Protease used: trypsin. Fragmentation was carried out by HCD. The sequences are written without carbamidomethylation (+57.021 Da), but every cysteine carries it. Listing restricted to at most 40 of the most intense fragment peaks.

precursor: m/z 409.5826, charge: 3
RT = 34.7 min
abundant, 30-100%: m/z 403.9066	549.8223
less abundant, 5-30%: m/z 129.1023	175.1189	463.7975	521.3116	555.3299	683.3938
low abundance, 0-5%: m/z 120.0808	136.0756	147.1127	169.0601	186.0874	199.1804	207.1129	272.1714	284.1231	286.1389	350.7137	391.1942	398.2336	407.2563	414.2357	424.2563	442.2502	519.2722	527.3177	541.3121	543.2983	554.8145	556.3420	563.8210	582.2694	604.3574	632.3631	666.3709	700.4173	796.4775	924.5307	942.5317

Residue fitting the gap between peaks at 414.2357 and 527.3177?
Gap 113.0820: leucine or isoleucine (L/I), residue mass 113.0841.

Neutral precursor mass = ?
1225.726 Da [(m/z − 1.00728) × 3].

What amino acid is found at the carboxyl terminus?
The residue is arginine (R).

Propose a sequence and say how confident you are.
KGDIIQLQRR, 0.99

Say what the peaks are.
- y1, 175.1189
- y5, 700.4173
- y5^2+, 350.7137
- y6^2+, 407.2563
- y7^2+, 463.7975
- y8^2+, 521.3116
- y9^2+, 549.8223
- b4, 414.2357
- b5, 527.3177
- y3-NH3, 442.2502
- y4-NH3, 555.3299
- y5-NH3, 683.3938
- y6-NH3, 796.4775
- y9-NH3^2+, 541.3121
- b3-NH3, 284.1231
- parent-NH3^3+, 403.9066
- GDI internal, 286.1389

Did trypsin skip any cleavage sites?
Uncut after K1 and R9; total 2.

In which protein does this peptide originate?
Bifunctional glutamate/proline--tRNA ligase (EPRS1, P07814), residues 666 to 675.